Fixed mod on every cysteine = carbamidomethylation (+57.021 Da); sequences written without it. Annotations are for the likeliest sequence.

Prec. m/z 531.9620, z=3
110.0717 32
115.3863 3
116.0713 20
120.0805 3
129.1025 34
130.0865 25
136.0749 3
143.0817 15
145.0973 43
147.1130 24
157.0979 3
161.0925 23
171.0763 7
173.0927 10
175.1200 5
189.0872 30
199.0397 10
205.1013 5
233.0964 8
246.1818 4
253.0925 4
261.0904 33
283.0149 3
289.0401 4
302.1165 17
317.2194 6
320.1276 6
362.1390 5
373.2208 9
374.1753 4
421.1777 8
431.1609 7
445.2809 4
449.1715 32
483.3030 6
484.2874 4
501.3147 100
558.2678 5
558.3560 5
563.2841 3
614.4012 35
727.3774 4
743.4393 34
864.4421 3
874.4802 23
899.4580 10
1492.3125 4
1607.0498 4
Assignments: y_1 147.1130, y_2 246.1818, y_3 317.2194, y_4 445.2809, y_5 558.3560, b_2 173.0927, b_5 558.2678, b_8 899.4580, y_1-H2O 129.1025, y_1-NH3 130.0865, a_2 145.0973, immonium H 110.0717
Suggested sequence: TADNRIIDHIQAVK [firm, 99%]
Modified residues: none
Theoretical neutral mass: 1592.8635 Da
Explained intensity: 29%
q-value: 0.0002
Organism: Leishmania tarentolae
Measured neutral mass: 1592.864 Da
Residues whose order the peaks leave open: T1-A2, D3-R5, I6-D8

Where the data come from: Species in the dataset: Leishmania tarentolae and Trypanosoma cruzi cruzi. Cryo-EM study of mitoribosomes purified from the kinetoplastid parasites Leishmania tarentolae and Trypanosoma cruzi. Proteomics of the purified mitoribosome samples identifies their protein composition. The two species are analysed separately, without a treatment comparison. Proteins were digested with trypsin. Instrument for these spectra: Q Exactive.